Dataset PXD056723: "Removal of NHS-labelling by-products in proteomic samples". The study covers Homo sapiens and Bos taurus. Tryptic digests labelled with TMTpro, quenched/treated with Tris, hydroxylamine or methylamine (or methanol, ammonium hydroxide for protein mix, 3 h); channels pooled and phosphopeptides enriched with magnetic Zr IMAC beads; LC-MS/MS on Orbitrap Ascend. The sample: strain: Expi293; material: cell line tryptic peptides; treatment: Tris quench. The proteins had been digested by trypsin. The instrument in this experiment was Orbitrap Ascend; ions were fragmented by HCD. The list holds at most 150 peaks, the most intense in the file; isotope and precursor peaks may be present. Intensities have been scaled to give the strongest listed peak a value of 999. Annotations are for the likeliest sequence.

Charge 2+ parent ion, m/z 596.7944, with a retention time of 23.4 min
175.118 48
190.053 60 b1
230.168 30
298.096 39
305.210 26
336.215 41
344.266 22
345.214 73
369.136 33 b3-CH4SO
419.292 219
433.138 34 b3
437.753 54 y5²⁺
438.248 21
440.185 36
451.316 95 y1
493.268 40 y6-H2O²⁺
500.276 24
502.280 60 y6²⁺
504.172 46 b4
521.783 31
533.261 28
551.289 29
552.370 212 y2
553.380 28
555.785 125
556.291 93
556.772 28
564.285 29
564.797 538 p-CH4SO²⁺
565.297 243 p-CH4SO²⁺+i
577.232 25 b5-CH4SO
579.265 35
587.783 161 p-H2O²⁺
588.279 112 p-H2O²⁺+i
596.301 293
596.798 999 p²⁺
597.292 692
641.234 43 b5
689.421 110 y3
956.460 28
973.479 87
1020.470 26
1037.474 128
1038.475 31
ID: [+42.0106]-M[+15.9949]ENAHTK[+304.2071] - 99%
Modifications: acetylation on the N-terminus, oxidation on M1 and a TMTpro tag on K7; Error: -11.4 ppm; Cleavages seen: 6 of 6; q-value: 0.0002